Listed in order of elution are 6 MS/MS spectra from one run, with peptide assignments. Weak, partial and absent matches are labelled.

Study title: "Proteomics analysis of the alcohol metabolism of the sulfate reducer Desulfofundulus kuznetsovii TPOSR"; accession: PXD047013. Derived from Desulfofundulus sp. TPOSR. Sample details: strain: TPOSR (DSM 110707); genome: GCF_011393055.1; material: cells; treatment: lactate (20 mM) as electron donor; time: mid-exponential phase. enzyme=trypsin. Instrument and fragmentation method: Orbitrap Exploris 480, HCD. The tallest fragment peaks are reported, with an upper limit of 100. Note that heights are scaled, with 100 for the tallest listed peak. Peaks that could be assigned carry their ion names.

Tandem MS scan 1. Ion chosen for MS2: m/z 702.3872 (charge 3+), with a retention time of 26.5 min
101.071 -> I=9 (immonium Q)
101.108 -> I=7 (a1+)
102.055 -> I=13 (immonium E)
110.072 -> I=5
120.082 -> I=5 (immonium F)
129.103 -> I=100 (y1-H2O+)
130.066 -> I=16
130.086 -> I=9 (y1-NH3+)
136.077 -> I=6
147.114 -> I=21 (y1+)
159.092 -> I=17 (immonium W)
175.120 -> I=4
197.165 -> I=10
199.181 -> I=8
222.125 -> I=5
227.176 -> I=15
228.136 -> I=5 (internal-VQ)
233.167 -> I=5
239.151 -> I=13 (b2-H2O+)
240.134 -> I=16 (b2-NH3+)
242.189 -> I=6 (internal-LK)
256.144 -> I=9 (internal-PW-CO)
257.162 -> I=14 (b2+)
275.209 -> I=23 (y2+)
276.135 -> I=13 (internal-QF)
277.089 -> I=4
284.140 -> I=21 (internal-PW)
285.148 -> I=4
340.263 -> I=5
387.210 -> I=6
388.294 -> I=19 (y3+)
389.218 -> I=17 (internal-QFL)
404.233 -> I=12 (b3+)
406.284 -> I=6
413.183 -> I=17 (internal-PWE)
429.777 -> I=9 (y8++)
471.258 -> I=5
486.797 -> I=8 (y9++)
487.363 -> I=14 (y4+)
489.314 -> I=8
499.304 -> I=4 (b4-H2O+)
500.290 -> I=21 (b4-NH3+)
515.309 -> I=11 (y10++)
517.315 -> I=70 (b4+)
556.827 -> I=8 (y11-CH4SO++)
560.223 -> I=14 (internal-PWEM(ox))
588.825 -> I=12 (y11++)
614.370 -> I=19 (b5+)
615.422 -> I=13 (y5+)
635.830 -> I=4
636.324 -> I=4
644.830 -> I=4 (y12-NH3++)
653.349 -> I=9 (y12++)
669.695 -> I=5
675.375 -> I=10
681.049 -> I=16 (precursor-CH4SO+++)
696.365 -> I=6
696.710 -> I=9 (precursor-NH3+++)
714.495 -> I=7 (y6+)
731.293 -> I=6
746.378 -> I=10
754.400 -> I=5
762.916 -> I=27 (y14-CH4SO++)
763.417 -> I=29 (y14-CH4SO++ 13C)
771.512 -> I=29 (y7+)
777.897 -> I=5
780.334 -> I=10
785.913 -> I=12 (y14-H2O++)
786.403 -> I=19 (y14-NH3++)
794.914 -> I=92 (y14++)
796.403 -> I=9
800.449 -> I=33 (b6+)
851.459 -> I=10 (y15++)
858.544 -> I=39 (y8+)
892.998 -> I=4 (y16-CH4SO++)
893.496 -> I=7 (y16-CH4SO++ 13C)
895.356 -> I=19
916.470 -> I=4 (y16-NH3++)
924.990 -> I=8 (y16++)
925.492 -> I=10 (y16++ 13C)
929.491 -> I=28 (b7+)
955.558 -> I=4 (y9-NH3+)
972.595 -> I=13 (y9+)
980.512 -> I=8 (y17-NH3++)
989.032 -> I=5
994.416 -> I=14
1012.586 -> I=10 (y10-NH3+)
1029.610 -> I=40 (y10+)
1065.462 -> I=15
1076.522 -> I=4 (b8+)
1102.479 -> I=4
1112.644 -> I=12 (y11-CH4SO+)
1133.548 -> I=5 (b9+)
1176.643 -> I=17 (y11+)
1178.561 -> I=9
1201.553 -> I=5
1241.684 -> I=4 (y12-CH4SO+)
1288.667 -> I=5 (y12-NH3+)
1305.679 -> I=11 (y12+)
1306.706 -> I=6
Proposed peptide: KQFLPWEM(ox)GNSGVQVLKK
Confidence: favoured, 75%

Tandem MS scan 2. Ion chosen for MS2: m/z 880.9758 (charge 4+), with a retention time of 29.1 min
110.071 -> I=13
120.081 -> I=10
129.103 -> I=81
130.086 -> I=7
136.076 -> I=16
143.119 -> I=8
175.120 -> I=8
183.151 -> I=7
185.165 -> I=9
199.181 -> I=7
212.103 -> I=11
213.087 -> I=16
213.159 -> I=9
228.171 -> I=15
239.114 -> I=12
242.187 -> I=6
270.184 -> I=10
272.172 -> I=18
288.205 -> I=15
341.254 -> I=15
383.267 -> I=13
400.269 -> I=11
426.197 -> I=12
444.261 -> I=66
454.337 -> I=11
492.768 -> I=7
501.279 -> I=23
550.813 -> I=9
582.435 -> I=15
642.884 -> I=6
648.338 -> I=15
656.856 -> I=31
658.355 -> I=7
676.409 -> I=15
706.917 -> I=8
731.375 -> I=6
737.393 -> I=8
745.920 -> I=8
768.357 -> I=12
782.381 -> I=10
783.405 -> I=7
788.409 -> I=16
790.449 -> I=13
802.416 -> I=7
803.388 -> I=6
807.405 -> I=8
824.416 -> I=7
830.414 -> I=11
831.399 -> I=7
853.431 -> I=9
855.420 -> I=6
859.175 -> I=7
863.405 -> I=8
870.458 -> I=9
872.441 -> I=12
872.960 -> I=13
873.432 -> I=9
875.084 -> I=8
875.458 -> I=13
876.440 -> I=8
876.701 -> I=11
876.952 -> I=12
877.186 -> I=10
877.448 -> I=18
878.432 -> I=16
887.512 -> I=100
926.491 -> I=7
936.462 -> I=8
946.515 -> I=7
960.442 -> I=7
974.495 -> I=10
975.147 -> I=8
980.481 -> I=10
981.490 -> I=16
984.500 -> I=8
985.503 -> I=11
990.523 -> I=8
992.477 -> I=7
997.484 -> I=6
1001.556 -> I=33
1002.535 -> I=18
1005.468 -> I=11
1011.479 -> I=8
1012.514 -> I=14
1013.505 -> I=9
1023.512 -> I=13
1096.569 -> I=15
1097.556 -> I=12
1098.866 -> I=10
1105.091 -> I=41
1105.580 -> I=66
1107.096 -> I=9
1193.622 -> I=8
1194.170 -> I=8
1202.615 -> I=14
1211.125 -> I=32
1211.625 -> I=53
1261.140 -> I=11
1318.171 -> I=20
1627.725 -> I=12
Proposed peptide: no peptide assigned

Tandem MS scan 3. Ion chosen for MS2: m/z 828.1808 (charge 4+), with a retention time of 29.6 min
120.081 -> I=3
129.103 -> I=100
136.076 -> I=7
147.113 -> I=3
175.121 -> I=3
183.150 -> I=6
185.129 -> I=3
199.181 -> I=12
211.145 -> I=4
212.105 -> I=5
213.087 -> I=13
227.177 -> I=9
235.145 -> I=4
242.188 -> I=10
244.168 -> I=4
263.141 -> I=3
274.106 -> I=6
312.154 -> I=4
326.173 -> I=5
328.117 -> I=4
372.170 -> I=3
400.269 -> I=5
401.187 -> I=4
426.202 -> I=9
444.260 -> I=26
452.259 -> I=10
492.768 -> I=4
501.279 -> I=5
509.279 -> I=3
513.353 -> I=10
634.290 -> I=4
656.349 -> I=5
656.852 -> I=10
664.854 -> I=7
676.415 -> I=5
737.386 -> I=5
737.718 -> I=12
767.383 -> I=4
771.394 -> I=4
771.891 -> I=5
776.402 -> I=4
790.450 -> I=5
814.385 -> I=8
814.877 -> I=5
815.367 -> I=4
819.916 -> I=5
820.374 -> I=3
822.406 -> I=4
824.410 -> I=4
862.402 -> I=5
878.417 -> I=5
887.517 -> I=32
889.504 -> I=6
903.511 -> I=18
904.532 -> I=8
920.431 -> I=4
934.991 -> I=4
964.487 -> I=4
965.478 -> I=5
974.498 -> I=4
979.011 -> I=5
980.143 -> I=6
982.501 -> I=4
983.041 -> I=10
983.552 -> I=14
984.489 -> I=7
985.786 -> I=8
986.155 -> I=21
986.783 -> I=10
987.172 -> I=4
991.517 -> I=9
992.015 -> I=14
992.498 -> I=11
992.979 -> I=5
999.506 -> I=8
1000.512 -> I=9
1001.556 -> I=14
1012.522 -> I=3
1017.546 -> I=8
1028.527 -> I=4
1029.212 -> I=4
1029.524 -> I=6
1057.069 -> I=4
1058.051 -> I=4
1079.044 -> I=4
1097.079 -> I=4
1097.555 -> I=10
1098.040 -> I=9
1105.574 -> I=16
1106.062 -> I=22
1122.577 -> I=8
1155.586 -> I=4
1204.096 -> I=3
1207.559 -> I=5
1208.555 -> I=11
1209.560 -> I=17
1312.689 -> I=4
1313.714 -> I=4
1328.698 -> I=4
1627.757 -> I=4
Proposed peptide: none found

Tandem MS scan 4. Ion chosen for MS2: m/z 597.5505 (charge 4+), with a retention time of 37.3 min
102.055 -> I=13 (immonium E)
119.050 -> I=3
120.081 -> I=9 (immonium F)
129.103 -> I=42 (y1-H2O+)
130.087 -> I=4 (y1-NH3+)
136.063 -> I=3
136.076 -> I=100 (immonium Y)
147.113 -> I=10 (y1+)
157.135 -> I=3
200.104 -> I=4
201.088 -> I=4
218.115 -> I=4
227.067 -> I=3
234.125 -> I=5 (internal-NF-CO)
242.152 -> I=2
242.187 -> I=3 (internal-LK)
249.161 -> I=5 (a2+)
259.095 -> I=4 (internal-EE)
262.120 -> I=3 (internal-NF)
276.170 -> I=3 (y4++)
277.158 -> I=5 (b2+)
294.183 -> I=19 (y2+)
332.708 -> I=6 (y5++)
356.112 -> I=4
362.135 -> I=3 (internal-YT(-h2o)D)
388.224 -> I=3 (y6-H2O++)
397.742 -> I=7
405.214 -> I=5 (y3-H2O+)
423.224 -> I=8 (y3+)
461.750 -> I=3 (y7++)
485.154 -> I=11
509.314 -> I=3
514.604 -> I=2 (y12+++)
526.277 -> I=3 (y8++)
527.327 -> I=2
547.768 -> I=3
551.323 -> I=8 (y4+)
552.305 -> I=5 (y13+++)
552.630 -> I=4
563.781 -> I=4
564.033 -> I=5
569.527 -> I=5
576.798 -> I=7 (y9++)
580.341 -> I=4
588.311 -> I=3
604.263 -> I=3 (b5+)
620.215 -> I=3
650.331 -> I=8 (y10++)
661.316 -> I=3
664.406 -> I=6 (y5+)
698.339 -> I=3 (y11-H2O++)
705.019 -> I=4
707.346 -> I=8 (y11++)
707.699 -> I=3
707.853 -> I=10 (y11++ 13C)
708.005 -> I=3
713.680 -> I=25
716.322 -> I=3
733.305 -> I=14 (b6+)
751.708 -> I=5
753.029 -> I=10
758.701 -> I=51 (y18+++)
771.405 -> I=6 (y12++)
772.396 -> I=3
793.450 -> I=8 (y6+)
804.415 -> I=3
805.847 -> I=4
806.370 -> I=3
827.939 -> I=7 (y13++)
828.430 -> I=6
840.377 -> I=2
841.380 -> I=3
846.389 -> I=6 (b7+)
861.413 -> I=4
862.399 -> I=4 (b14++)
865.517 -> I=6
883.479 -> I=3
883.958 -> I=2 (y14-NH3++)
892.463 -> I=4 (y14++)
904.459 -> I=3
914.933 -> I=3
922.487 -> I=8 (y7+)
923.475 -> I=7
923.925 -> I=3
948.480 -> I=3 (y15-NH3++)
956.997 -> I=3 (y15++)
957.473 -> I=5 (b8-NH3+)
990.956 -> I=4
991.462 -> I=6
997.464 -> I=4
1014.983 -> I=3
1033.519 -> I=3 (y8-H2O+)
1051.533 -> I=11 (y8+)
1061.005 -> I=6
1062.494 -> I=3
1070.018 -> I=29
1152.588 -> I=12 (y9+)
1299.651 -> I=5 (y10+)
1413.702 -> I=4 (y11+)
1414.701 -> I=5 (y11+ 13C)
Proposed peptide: IYT(-h2o)DEELKNFTEEELKEFK
Confidence: uncertain, 40%
Close rivals: IYTD(-h2o)EELKNFTEEELKEFK - outside chance, 35%; IYTDE(-h2o)ELKNFTEEELKEFK - outside chance, 10%

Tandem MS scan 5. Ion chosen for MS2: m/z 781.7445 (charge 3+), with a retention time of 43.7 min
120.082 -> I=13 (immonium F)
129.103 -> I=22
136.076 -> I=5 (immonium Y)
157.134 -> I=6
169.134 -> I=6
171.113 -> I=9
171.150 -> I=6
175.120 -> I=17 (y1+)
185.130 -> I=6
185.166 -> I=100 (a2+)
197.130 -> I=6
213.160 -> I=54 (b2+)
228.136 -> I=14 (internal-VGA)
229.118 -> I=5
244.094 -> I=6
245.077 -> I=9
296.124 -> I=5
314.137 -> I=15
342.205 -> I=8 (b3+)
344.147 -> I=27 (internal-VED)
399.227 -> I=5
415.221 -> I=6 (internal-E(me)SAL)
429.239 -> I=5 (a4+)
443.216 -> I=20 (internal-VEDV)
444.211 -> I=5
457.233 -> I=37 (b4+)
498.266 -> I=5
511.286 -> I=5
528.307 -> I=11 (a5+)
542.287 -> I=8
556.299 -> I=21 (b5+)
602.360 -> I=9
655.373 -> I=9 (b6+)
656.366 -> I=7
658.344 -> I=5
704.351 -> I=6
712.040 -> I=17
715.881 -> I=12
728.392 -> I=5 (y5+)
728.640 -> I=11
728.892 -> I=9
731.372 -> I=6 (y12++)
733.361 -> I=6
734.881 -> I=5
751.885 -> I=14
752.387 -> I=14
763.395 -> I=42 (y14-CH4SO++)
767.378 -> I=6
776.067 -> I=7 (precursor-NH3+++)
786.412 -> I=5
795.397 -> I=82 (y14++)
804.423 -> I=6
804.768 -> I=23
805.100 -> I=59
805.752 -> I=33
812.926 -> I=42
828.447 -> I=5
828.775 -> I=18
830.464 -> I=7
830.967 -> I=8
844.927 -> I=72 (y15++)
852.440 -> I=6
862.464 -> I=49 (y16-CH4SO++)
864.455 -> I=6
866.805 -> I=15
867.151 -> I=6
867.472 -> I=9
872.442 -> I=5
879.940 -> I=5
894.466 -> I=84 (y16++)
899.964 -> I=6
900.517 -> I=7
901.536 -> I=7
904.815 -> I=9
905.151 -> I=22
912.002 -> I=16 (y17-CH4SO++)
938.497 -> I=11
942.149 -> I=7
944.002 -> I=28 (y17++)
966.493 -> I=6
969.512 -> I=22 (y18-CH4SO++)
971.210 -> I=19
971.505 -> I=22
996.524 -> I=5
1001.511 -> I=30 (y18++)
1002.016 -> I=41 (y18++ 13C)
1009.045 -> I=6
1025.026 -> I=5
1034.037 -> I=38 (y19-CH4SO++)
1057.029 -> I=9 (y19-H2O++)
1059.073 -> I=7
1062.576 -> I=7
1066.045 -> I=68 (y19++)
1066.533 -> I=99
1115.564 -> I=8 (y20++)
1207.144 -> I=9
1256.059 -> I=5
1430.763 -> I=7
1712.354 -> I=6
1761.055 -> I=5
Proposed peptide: LVEDVVVGAM(ox)TAE(me)SALSYFRR
Confidence: outside chance, 30%

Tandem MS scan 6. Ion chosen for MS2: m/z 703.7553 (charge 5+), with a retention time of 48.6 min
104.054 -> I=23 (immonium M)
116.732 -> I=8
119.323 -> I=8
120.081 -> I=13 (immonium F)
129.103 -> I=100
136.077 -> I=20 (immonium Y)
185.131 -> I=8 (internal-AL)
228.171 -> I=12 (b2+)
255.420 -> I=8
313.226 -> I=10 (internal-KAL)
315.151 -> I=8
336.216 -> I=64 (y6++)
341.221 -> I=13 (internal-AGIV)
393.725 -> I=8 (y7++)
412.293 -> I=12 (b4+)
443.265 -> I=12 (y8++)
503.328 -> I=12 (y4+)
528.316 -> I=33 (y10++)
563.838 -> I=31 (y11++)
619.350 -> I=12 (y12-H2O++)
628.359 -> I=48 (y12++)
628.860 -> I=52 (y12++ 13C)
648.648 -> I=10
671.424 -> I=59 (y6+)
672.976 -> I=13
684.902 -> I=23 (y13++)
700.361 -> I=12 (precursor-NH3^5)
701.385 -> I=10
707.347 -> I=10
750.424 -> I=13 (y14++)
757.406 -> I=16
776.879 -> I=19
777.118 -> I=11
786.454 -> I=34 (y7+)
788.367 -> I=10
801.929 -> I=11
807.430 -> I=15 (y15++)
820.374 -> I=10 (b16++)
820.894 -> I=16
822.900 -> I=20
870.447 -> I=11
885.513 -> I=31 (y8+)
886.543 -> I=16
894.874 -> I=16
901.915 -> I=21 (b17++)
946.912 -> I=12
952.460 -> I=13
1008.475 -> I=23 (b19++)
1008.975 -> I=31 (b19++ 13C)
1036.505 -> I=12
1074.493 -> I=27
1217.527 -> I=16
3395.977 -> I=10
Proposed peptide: VKALPDGMGFNALTGEYVNMIEAGIVDPAKVTR with a calcium ion in place of two protons (+37.947 Da) (unlocalised)
Confidence: uncertain, 40%